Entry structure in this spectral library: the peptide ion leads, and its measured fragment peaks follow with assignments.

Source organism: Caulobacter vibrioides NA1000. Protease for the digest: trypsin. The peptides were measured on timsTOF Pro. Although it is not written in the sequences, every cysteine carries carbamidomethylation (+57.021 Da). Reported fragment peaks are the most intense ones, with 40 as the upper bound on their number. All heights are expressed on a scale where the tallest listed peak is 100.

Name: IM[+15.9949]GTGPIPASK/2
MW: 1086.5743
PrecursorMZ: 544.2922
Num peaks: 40
234.141 6 y2
261.125 9 b2
373.679 5
402.230 74 y4
404.239 8
446.740 8
449.492 5
455.687 6
474.671 8
476.217 10 b5
481.276 8
509.272 6 b6-CH4SO
526.229 7
526.780 20
534.730 7
535.289 16 precursor-H2O^2
554.269 10
594.318 11
612.369 11 y6
612.384 7
658.360 14 a7
669.392 39 y7
686.347 7
686.354 21 b7
744.348 22
770.436 14 y8
793.430 6
809.448 9 y9-H2O
827.460 100 y9
829.447 6
873.396 7
909.490 12
929.457 6
957.488 15
974.497 55 y10
1023.582 43
1052.435 13
1069.569 40
1087.465 42
1087.576 77 precursor
How sure: high